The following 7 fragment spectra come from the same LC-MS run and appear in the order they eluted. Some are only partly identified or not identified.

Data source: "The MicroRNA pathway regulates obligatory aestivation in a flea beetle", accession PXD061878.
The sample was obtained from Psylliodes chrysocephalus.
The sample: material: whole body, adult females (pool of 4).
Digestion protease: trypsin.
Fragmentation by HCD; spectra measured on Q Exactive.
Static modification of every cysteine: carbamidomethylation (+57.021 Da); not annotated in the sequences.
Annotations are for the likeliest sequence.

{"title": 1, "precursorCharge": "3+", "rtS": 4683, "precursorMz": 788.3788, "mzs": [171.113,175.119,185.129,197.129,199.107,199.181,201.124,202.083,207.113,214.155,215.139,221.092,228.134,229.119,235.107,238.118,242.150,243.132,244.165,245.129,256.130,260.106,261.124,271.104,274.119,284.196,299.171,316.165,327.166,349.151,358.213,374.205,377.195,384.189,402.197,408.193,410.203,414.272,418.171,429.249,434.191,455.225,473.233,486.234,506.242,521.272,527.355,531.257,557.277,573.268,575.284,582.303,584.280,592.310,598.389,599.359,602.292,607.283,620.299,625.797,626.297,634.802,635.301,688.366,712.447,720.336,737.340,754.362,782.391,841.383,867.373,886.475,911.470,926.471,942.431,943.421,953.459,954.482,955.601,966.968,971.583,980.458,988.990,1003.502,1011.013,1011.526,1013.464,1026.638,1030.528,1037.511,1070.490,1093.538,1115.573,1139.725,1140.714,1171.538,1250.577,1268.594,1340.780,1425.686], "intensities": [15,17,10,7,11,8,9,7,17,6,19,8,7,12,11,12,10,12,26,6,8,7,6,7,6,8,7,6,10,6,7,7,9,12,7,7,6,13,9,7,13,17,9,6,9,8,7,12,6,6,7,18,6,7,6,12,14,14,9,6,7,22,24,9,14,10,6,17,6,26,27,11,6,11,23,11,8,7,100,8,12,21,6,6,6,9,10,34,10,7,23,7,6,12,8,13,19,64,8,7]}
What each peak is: 1268.594 y12, 867.373 b7, 841.383 y7, 635.301 y12^2+i, 1070.490 y10, 942.431 y8, 634.802 y12^2, 980.458 b8, 1250.577 y12-H2O, 175.119 y1, 754.362 y6, 607.283 y5, 1171.538 y11, 238.118 internal PTG-H2O, 327.166 internal PTGA, 185.129 b2, 1013.464 y9, 720.336 b6, 377.195 y3, 506.242 y4, 256.130 internal PTG, 1093.538 b9, 626.297 y12-NH3^2, 408.193 internal FM[Oxidation]I, 316.165 b3, 573.268 b5, 625.797 y12-H2O^2
Top hit: LAMQEFM[Oxidation]ILPTGATSFTEAMR isolated at M+2 (confidence 90%)
Backbone bonds with an ion: 17 of 20; Stretches of unproven order: L1-A2, Q4-E5, A19-M20

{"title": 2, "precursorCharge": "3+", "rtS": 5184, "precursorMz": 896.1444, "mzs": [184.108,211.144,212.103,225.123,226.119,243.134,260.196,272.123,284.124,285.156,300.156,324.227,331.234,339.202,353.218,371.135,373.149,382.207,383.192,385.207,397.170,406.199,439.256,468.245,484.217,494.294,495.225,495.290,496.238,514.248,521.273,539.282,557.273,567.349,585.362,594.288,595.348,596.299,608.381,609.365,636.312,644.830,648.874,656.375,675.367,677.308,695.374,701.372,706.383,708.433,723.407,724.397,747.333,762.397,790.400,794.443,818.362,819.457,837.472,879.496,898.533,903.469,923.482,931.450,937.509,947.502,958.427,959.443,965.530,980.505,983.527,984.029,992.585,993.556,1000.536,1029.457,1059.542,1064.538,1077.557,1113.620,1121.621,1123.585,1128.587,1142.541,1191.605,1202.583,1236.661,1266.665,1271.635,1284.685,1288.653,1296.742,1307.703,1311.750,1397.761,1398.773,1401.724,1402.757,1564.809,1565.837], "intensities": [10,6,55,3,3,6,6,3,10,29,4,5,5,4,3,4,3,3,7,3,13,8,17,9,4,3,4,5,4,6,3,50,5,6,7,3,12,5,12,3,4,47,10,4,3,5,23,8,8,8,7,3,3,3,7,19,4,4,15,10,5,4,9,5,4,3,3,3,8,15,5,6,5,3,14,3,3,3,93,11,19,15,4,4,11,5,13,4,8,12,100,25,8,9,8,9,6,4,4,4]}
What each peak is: 1288.653 y12, 1077.557 y10, 212.103 internal PN, 539.282 y10^2, 644.830 y12^2, 285.156 b3, 695.374 y6, 794.443 y7, 1121.621 b11, 439.256 internal PLLD, 980.505 y9, 608.381 b6, 1284.685 b12, 595.348 internal PLLDGV, 1191.605 y11, 879.496 b9, 184.108 internal PN-CO, 284.124 internal PGE, 1398.773 b13+i, 923.482 y8, 1271.635 y12-NH3, 701.372 y13^2, 406.199 internal LEY, 1397.761 b13, 706.383 b7-NH3, 383.192 internal PGEV, 723.407 b7, 211.144 internal PL, 260.196 y2, 243.134 internal LE, 1401.724 y13, 331.234 y3, 324.227 internal PLL, 596.299 y11^2, 992.585 b10, 495.290 b5, 1564.809 y14, 1266.665 b12-H2O, 339.202 internal QPL, 636.312 y12-NH3^2, 494.294 y4, 1059.542 y10-H2O, 272.123 internal DGV, 225.123 internal LE-H2O, 385.207 internal LDGV, 226.119 internal QP, 594.288 internal PNPGEV, 382.207 b4
Top hit: GVQPLLDGVLEYLPNPGEVSNYALK isolated at M+1 (confidence 99%)
Backbone bonds with an ion: 19 of 24; Stretches of unproven order: G1-Q3, G8-V9, S20-N21, L24-K25

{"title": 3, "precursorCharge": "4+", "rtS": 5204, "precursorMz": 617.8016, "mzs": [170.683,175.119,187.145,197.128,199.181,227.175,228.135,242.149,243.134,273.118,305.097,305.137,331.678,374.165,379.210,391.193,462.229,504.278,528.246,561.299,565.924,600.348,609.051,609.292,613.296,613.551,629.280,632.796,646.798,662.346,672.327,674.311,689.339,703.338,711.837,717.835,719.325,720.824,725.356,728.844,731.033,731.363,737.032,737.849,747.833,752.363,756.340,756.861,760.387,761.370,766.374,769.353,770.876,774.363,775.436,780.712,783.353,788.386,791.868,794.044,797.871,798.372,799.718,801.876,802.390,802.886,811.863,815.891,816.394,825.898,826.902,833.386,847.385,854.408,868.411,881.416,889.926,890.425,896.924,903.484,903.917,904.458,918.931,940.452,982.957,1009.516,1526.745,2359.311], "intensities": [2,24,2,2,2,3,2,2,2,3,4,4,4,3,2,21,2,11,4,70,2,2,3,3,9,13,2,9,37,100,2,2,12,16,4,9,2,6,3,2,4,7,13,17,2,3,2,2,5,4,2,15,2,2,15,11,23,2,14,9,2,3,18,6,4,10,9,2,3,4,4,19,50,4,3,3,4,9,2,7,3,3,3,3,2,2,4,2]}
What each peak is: 662.346 y6, 561.299 y5, 175.119 y1, 391.193 y3, 775.436 y7, 613.551 parent-NH3^4, 504.278 y4, 613.296 parent-H2O^4, 903.484 y8, 720.824 y12^2, 826.902 y14^2, 331.678 y6^2, 798.372 b8-H2O, 273.118 y2-NH3, 374.165 y3-NH3, 816.394 b8, 940.452 y16^2, 228.135 internal VQ, 379.210 y7-H2O^2, 243.134 internal EI, 242.149 internal QL, 197.128 internal VP
Top hit: AGMSEIVQLVPELCQLTGLTDR plus a calcium ion in place of two protons (+37.947 Da), site not determined (confidence 40%)

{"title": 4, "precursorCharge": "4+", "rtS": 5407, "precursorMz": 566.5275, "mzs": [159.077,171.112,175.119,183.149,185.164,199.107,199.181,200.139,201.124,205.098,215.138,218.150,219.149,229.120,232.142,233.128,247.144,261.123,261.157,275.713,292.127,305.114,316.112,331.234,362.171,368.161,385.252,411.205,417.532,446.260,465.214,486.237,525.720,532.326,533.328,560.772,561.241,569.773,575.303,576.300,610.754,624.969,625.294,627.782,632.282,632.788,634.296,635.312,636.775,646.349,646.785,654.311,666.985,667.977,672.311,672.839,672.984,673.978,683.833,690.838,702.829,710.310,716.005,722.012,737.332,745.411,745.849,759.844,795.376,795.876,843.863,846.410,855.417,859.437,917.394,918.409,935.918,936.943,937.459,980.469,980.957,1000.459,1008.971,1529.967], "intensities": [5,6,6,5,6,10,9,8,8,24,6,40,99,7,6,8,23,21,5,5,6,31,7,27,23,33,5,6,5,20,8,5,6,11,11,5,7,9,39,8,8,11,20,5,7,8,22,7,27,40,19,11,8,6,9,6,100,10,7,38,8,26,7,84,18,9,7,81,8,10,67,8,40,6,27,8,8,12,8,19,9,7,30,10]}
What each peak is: 219.149 a2, 218.150 y2, 646.349 y6, 855.417 y16^2, 575.303 y5, 690.838 y13^2, 1008.971 y19^2, 331.234 y3, 247.144 b2, 634.296 y12^2, 446.260 y4, 625.294 y12-H2O^2, 980.469 y18^2, 936.943 y17^2, 745.411 y7, 200.139 y2-H2O, 201.124 y2-NH3, 846.410 y16-H2O^2, 1000.459 y19-NH3^2, 316.112 internal AED, 292.127 internal FGS, 859.437 y8
Top hit: VFGSYSELIEGALNVAEDIAK, carrying a potassium ion in place of a proton (+37.956 Da) at an undetermined site (confidence 90%)

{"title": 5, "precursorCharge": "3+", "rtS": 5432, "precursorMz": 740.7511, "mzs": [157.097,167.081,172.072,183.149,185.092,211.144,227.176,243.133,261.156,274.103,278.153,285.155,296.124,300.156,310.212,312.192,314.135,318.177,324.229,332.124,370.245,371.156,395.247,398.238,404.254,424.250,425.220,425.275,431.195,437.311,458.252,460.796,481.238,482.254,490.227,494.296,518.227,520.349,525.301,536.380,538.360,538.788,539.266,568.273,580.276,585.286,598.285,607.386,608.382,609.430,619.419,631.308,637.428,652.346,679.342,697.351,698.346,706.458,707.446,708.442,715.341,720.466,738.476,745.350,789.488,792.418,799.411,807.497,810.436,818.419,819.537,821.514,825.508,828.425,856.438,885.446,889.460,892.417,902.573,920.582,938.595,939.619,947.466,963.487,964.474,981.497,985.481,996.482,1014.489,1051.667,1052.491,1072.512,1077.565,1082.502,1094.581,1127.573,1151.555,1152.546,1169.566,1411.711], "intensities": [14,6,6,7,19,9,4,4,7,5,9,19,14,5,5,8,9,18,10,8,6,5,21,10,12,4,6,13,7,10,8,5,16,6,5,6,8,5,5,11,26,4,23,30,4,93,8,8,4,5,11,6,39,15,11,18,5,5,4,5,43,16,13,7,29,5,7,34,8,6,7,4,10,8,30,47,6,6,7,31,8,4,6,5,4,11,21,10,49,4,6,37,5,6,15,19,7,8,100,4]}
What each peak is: 1169.566 y10, 585.286 y10^2, 637.428 b6, 1072.512 y9, 807.497 b8-H2O, 920.582 b9-H2O, 856.438 y7, 538.360 b5, 539.266 y4, 985.481 y8, 185.092 internal PS, 720.466 b7-H2O, 652.346 y5, 296.124 internal PSE-H2O, 157.097 internal PS-CO, 425.275 b4, 738.476 b7, 619.419 b6-H2O, 536.380 internal PILLV, 437.311 internal PILL, 825.508 b8, 324.229 internal PIL, 314.135 internal PSE, 278.153 y2, 211.144 internal PI, 518.227 internal PSEGF, 938.595 b9, 312.192 b3, 1152.546 y10-NH3, 1151.555 y10-H2O, 799.411 y6, 183.149 internal PI-CO, 167.081 internal PS-H2O, 631.308 internal PSEGFI, 425.220 y3, 274.103 internal SEG, 520.349 b5-H2O, 609.430 a6, 371.156 internal PSEG, 227.176 internal IL, 1051.667 b10
Top hit: TPILLVTSLIPSEGFINFMK (confidence 75%)

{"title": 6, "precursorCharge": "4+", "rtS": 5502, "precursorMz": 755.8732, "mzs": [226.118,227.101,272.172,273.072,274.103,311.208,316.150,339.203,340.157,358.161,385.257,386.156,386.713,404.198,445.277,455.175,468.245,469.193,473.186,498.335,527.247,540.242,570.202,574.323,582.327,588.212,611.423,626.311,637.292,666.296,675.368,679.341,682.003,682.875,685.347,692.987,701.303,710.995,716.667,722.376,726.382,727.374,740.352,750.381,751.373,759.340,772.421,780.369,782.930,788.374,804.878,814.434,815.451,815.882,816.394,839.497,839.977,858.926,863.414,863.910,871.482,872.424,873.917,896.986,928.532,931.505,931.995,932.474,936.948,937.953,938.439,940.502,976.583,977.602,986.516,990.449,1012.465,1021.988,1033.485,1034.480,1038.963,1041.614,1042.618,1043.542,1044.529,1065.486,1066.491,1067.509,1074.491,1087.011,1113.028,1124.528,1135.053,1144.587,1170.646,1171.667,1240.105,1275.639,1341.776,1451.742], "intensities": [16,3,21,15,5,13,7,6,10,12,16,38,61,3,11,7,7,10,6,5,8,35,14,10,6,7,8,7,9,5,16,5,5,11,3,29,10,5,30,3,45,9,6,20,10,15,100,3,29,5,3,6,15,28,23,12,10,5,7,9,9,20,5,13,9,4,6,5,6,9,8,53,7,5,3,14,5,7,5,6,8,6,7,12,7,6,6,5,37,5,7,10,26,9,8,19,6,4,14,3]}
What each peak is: nothing assigned
Top hit: no confident match

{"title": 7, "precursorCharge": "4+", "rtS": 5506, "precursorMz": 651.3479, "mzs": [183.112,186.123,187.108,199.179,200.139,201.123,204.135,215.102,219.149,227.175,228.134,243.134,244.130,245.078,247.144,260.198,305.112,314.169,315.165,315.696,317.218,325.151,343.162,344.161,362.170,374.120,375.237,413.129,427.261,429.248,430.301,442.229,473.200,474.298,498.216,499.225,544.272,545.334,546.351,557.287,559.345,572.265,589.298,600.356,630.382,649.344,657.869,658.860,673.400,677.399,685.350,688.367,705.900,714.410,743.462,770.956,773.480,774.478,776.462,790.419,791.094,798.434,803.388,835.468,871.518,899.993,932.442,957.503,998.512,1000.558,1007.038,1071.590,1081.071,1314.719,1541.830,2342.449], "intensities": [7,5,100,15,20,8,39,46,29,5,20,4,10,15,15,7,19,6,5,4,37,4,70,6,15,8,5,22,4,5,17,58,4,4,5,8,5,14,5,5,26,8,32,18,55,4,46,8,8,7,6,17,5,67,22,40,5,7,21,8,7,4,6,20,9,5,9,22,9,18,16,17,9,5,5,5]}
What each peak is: 187.108 a2, 343.162 b3, 714.410 y13^2, 442.229 b4, 630.382 y6, 657.869 y12^2, 215.102 b2, 770.956 y14^2, 204.135 y2, 317.218 y3, 589.298 b5, 219.149 internal VF-CO, 559.345 y5, 957.503 y17^2, 743.462 y7, 228.134 internal VQ, 200.139 internal KA, 835.468 y15^2, 1000.558 y9, 600.356 y11^2, 1071.590 y10, 430.301 y4, 688.367 b6, 1007.038 y18^2, 247.144 internal VF, 199.179 internal II-CO, 245.078 internal DE, 362.170 internal FVD, 244.130 internal DK, 871.518 y8, 932.442 b8, 998.512 y18-NH3^2, 374.120 internal DEE, 572.265 b5-NH3, 314.169 internal LAE, 803.388 b7, 315.165 a3, 186.123 y2-H2O, 227.175 internal II, 705.900 y13-NH3^2, 1314.719 y12, 899.993 y16^2, 325.151 b3-H2O, 243.134 internal EI, 315.696 y6^2, 649.344 y12-NH3^2, 427.261 y8-H2O^2
Top hit: DVQVFVDEEIIDKAEQLAEILGK isolated at M+1 (confidence 99%)
Backbone bonds with an ion: 20 of 22; Stretches of unproven order: D1-V2, G22-K23